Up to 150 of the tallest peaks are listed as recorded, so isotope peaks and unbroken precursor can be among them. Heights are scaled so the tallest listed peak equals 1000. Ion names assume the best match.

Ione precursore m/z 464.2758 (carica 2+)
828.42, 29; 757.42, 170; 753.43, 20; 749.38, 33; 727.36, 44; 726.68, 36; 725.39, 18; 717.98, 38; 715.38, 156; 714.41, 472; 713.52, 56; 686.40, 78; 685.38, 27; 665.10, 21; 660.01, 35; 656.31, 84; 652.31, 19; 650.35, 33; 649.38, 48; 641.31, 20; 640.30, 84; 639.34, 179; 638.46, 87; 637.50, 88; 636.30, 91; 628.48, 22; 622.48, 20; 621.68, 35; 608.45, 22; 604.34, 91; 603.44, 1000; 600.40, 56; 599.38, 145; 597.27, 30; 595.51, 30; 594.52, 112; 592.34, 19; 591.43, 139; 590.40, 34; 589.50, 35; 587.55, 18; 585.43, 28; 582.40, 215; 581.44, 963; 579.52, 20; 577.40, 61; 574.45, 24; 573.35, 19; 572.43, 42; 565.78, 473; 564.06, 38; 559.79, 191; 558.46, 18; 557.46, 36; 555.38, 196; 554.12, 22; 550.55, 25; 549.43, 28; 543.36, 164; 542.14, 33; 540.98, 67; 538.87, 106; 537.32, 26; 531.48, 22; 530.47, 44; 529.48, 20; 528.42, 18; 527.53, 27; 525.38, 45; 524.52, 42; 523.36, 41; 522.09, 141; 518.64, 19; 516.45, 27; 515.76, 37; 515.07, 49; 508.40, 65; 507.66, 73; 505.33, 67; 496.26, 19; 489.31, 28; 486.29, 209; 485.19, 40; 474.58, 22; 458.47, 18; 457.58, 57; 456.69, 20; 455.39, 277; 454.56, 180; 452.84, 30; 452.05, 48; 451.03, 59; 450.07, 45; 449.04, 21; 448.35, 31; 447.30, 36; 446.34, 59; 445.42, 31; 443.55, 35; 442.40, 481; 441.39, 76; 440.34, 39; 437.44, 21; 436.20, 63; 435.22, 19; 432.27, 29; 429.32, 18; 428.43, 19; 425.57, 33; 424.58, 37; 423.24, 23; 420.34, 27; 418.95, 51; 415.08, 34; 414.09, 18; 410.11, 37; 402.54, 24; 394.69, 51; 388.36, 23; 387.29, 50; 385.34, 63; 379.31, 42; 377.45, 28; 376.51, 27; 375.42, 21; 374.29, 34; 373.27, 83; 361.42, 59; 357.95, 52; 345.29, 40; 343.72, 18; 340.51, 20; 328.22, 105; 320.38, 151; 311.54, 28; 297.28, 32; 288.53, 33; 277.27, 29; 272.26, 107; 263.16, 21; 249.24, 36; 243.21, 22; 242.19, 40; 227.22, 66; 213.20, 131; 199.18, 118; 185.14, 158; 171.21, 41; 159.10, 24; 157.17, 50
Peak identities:
- y2 +PR, 272.26
- y3 +L, 385.34
- y4 +G, 442.40
- y5 +I, 555.38
- y6 +M, 686.40
- y7 +A, 757.42
- b2 +VA, 171.21
- b3 +A, 242.19
- b4 +M, 373.27
- b5 +I, 486.29
- b6 +G, 543.36
- b7 +L, 656.31
- b8 +P, 753.43
- p-H2O++, 455.39
- y4 isotope, 443.55
Sequence: VAAMIGLPR
ID confidence: secure, 99%
Modified residues: none; Elemental formula: C41H74N12O10S; Explained intensity: 18%; Measured neutral mass: 926.537 Da

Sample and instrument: Sample origin: Magallana gigas. Experimental condition: material: gill mitochondria; extract: phosphoprotein-enriched mitochondrial proteins. The peptides come from proteins digested with trypsin. Low-resolution MS/MS; allow 0.5 m/z on fragment masses.